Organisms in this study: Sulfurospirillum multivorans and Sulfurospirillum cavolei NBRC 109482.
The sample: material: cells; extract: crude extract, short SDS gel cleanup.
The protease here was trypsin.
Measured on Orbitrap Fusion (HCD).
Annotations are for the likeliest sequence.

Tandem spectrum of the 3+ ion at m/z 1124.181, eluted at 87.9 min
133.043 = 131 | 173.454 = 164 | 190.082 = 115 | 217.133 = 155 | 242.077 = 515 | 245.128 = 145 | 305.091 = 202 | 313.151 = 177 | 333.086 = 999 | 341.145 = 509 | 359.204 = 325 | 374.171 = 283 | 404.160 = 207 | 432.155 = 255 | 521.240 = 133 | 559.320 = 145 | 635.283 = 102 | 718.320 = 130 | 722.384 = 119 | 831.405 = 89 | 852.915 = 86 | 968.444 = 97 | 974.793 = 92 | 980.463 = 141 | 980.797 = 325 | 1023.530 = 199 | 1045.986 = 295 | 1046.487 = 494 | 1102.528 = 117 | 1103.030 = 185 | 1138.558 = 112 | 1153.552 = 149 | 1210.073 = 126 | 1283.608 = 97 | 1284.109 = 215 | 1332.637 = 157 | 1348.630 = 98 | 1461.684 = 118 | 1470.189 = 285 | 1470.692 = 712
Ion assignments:
y3	359.204
y5	559.320
y6	722.384
y9	1023.530
y10	1138.558
y12	1332.637
y16++	852.915
y20++	1045.986
y21++	1102.528
y23++	1210.073
y24++	1283.608
y27++	1470.189
b3	333.086
b4	432.155
y27-NH3++	1461.684
a3	305.091
a4	404.160
internal PF-CO	217.133
internal PF	245.128
internal PFE	374.171
internal PFEF	521.240
internal PFEFN	635.283
immonium C(cam)	133.043
y20++ isotope	1046.487
y21++ isotope	1103.030
y24++ isotope	1284.109
y27++ isotope	1470.692
Assignment: N(+0.98)GC(+57.02)VPFEFNTIGVDDGIAMGHDGMLYSLPSR - highly likely
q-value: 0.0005; Residues the ladder does not order: N1-C3, P5-E7, N9-T10, G12-D15, G16-M19, G20-H21, G23-L25, S27-L28, P29-R31